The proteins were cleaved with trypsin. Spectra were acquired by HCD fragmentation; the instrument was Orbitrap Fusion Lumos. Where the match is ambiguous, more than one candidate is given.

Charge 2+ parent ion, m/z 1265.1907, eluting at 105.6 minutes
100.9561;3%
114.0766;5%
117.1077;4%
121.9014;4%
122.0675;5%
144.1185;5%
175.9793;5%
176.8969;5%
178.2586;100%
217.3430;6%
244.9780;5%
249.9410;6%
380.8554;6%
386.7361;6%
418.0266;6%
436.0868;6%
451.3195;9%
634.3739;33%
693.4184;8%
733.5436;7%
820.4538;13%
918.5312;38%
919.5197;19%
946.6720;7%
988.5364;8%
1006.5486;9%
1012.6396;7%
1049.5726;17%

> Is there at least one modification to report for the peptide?
Yes. On the peptide: a TMTpro tag on the N-terminus and a TMTpro tag on K16.

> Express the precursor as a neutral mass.
The expression (m/z − 1.00728) × 2 evaluates to 2528.367 Da.

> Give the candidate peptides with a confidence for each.
(+304.21)-TIDWVSFVEVMPQNQK(+304.21) (99%)

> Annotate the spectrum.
{"451.3195": "y1", "634.3739": "b3", "693.4184": "y3", "820.4538": "b4", "918.5312": "y5", "919.5197": "b5", "988.5364": "b6-H2O", "1006.5486": "b6", "1049.5726": "y6"}

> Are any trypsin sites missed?
It has none.

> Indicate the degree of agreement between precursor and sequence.
Since the calculated m/z is 1265.1870, the error works out to +2.9 ppm.